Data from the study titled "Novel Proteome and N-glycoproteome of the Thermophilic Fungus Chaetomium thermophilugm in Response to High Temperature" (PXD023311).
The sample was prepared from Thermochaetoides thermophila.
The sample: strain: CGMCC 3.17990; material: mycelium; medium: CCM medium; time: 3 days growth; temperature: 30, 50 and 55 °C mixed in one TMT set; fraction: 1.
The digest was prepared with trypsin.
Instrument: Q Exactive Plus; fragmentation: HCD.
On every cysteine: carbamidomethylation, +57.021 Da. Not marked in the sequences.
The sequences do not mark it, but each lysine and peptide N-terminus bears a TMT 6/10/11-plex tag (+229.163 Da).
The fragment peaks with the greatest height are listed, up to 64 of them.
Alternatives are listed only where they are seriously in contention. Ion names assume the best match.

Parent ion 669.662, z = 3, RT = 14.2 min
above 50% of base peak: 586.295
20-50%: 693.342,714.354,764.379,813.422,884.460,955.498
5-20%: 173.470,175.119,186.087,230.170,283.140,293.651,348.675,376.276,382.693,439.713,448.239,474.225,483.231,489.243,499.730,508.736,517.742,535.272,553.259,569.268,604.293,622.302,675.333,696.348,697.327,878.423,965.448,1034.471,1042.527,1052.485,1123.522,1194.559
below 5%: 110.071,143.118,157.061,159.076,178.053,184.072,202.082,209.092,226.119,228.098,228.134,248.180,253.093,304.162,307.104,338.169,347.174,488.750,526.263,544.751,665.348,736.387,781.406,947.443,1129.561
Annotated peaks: y5 (586.30), b5 (764.38), b4 (693.34), y7 (813.42), y6 (714.35), y8 (884.46), y9 (955.50), b1 (448.24), y6-NH3 (697.33), b6 (878.42), y1 (175.12), b3 (622.30), y5-NH3 (569.27), b10 (1194.56), y10 (1042.53), b8-H2O (1034.47), y4 (489.24), internal AN (186.09), cleaved tag (230.17), b4-H2O (675.33), b7 (965.45), y6-H2O (696.35), b8 (1052.49), b9 (1123.52), internal QPG (283.14), y6-H2O 2+ (348.68), y5 2+ (293.65), b2 (535.27), b3-H2O (604.29), b7-H2O (947.44), y11 (1129.56), internal SA (159.08), a4 (665.35), y2 (304.16), internal QP (226.12), internal NS (202.08), internal VQ (228.13), a5 (736.39), internal NS-H2O (184.07)
Best hit: W[Dioxidation]SSAANSSAAVQPGQER
Conf.: good
PTMs: dioxidation on W1; Chemical formula: C80[13C]4H132N25[15N]O31; Matched intensity: 78%; Cleavages seen: 15 of 16; From protein: Ribosome biogenesis protein YTM1 (YTM1, G0SFB5); Protein's organism: Chaetomium thermophilum; Residues whose order the peaks leave open: G14-Q15